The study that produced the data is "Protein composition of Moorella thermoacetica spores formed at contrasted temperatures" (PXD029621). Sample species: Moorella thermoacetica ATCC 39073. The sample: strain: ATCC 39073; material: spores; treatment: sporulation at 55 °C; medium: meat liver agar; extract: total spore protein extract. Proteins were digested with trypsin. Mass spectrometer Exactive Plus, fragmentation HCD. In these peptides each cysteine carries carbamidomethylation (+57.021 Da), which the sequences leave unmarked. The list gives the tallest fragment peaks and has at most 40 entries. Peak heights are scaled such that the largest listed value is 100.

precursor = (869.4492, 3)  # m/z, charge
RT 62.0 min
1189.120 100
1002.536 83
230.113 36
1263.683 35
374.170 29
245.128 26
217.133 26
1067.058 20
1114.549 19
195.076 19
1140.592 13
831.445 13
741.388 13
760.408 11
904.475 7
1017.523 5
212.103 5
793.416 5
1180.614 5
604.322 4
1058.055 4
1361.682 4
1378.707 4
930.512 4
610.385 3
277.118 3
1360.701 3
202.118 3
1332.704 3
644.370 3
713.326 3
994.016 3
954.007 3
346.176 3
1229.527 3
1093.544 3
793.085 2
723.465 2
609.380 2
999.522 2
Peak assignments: {"a2": 202.12, "b2-H2O": 212.10, "internal-PF-CO": 217.13, "b2": 230.11, "internal-PF": 245.13, "internal-FE": 277.12, "internal-PFE": 374.17, "y5": 604.32, "y7": 760.41, "y22 3+": 793.09, "y22 3+ iso1": 793.42, "y8": 831.45, "y17 2+": 904.48, "y9": 930.51, "y18 2+": 954.01, "y19-NH3 2+": 994.02, "y19 2+": 1002.54, "y20-H2O 2+": 1058.06, "y20 2+": 1067.06, "y21 2+": 1140.59, "y22-NH3 2+": 1180.61, "y22 2+": 1189.12, "y12": 1263.68, "y13-H2O": 1360.70, "y13-NH3": 1361.68, "y13": 1378.71}
Best hit: TQPFEPVATTRDGIYVAGVFQGPR (prob. 0.99)
Mods: none | Theoretical neutral mass: 2605.3289 Da | Precursor error: -1.2 ppm | Matched intensity: 84% | Cleavages seen: 12 of 23 | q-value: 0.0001 | Observed mass: 2605.326 Da